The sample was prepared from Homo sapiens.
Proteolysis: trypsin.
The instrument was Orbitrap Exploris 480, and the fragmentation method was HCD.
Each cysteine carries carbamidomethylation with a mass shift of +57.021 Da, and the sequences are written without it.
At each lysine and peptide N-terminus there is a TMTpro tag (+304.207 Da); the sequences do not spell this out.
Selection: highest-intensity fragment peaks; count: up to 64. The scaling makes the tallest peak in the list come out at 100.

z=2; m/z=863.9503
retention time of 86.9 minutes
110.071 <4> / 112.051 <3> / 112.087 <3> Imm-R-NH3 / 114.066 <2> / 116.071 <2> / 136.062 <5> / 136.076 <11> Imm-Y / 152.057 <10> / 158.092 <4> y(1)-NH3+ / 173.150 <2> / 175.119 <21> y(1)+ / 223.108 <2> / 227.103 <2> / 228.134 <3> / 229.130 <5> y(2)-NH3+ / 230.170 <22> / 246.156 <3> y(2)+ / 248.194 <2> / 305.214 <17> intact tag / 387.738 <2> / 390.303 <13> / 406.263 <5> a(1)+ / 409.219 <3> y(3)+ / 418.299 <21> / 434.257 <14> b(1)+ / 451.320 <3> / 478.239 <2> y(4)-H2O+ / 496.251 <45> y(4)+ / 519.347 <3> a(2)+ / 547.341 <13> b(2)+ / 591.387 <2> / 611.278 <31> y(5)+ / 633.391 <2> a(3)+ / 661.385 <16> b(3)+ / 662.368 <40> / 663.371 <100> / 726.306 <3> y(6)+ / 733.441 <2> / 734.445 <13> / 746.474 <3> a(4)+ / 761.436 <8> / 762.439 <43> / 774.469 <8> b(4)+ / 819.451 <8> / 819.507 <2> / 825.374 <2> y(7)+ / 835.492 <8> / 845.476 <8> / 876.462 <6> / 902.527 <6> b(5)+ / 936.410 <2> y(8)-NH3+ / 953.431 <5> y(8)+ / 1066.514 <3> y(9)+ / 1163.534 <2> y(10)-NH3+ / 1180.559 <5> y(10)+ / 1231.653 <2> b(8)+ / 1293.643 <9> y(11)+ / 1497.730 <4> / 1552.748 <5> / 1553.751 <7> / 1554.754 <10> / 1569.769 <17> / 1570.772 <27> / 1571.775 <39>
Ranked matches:
- ELNIQVDDSYAR (confident)
Formula: C68[13C]7H120N18[15N]2O26; Theoretical neutral mass: 1725.8858 Da; Mass error: +0.1 ppm; Matched intensity: 36%; Taxon: Homo sapiens; Measured neutral mass: 1725.886 Da; Stretches of unproven order: none